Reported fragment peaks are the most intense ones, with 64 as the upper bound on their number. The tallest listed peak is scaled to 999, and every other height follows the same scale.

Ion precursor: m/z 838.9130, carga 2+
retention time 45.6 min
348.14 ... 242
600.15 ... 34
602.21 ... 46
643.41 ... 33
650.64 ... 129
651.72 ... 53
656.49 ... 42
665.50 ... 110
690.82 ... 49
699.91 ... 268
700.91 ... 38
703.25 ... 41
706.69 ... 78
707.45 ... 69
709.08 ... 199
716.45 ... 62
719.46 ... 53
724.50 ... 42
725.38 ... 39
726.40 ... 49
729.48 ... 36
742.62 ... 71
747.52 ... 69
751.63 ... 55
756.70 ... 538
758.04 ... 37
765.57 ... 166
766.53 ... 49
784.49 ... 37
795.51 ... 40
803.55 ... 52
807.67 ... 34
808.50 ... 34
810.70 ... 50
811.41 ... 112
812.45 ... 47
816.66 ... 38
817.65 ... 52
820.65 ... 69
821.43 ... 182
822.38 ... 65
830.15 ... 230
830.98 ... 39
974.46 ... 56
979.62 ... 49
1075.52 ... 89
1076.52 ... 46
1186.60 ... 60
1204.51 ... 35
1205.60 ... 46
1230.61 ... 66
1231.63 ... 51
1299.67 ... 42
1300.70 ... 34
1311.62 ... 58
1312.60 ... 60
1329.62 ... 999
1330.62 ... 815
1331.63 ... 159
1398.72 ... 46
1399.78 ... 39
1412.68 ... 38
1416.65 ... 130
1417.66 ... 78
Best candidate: EVMLETYNHLVSLE, 99%
Mods: none
Monoisotopic mass: 1675.8127 Da
Mass error: -0.8 ppm
Observed mass: 1675.811 Da
Order not shown by the fragments: E1-L4, N8-L10, L13-E14
Ion assignments:
348.14 ... 242 "y3"
600.15 ... 34 "unknown"
602.21 ... 46 "b5"
643.41 ... 33 "unknown"
650.64 ... 129 "unknown"
651.72 ... 53 "unknown"
656.49 ... 42 "unknown"
665.50 ... 110 "b11++"
690.82 ... 49 "unknown"
699.91 ... 268 "b12-H2O++"
700.91 ... 38 "unknown"
703.25 ... 41 "b6"
706.69 ... 78 "unknown"
707.45 ... 69 "unknown"
709.08 ... 199 "b12++"
716.45 ... 62 "unknown"
719.46 ... 53 "unknown"
724.50 ... 42 "unknown"
725.38 ... 39 "unknown"
726.40 ... 49 "unknown"
729.48 ... 36 "unknown"
742.62 ... 71 "unknown"
747.52 ... 69 "unknown"
751.63 ... 55 "unknown"
756.70 ... 538 "unknown"
758.04 ... 37 "unknown"
765.57 ... 166 "b13++ or y13-H2O++"
766.53 ... 49 "unknown"
784.49 ... 37 "unknown"
795.51 ... 40 "unknown"
803.55 ... 52 "unknown"
807.67 ... 34 "unknown"
808.50 ... 34 "unknown"
810.70 ... 50 "unknown"
811.41 ... 112 "y7"
812.45 ... 47 "y7 isotope"
816.66 ... 38 "unknown"
817.65 ... 52 "unknown"
820.65 ... 69 "unknown"
821.43 ... 182 "unknown"
822.38 ... 65 "unknown"
830.15 ... 230 "precursor-H2O++"
830.98 ... 39 "unknown"
974.46 ... 56 "y8"
979.62 ... 49 "unknown"
1075.52 ... 89 "y9"
1076.52 ... 46 "y9 isotope"
1186.60 ... 60 "y10-H2O"
1204.51 ... 35 "y10"
1205.60 ... 46 "unknown"
1230.61 ... 66 "b10"
1231.63 ... 51 "b10 isotope"
1299.67 ... 42 "y11-H2O"
1300.70 ... 34 "unknown"
1311.62 ... 58 "b11-H2O"
1312.60 ... 60 "b11-NH3"
1329.62 ... 999 "b11"
1330.62 ... 815 "b11 isotope"
1331.63 ... 159 "unknown"
1398.72 ... 46 "b12-H2O"
1399.78 ... 39 "unknown"
1412.68 ... 38 "unknown"
1416.65 ... 130 "b12"
1417.66 ... 78 "b12 isotope"

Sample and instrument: Recorded for this sample: run type: standard; material: synthetic tryptic peptide pool. Mass spectrometer Orbitrap Fusion ETD, fragmentation CID. Low-resolution MS/MS; allow 0.5 m/z on fragment masses. The sample consists of synthetic peptides.